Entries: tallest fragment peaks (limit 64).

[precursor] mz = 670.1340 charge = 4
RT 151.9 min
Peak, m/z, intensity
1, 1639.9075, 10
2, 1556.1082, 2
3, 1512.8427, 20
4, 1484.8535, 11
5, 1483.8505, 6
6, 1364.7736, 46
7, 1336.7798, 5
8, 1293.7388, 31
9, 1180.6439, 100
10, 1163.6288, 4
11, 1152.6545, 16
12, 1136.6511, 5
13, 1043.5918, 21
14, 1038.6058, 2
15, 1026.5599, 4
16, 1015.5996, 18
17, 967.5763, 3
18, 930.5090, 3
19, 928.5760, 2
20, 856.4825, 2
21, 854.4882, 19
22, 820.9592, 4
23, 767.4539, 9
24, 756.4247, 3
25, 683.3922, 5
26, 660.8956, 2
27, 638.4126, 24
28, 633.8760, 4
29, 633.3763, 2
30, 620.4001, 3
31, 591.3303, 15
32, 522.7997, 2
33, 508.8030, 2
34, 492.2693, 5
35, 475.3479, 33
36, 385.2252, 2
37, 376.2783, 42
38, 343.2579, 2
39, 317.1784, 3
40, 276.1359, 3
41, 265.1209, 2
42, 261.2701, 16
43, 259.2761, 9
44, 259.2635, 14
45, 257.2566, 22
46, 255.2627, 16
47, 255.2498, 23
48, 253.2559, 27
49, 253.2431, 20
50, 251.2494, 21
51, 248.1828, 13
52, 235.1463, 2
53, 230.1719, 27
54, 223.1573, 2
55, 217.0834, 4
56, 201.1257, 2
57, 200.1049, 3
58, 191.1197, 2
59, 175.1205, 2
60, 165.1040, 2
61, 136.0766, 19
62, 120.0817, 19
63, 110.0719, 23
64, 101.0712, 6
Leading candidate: [TMT6plex]-FDRPGQLHIAFQALSEYVK[TMT6plex] (0.99)
Mods: a TMT 6/10/11-plex tag on the N-terminus and a TMT 6/10/11-plex tag on K19; Theoretical neutral mass: 2676.4794 Da; Mass error: +10.3 ppm; Bonds covered: 14 of 18; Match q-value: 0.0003; Species: Mytilus galloprovincialis; Order not shown by the fragments: F1-D2, R3-Q6
Annotated peaks:
376.2783 → y1+
475.3479 → y2+
638.4126 → y3+
767.4539 → y4+
854.4882 → y5+
967.5763 → y6+
1038.6058 → y7+
492.2693 → b2+
930.5090 → b6+
1043.5918 → b7+
1180.6439 → b8+
1293.7388 → b9+
1364.7736 → b10+
756.4247 → b11++
1639.9075 → b12+
620.4001 → y3-H2O+
1026.5599 → b7-NH3+
1163.6288 → b8-NH3+
1015.5996 → a7+
1152.6545 → a8+
1336.7798 → a10+
200.1049 → QA internal
201.1257 → LS internal
217.0834 → SE internal
276.1359 → FQ internal
101.0712 → imm. Q
110.0719 → imm. H
120.0817 → imm. F
136.0766 → imm. Y
230.1719 → intact tag

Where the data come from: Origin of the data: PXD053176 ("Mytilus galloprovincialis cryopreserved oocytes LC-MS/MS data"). Material from Mytilus galloprovincialis was analysed. Conditions of this sample: material: oocytes; multiplexed conditions: seawater control, DMSO 1.5 M, ethylene glycol 1.5 M, each cryoprotectant with flash freezing or monitored slow freezing; fraction: 8. Enzymatic digestion was performed using trypsin. Instrument | LTQ Orbitrap Elite.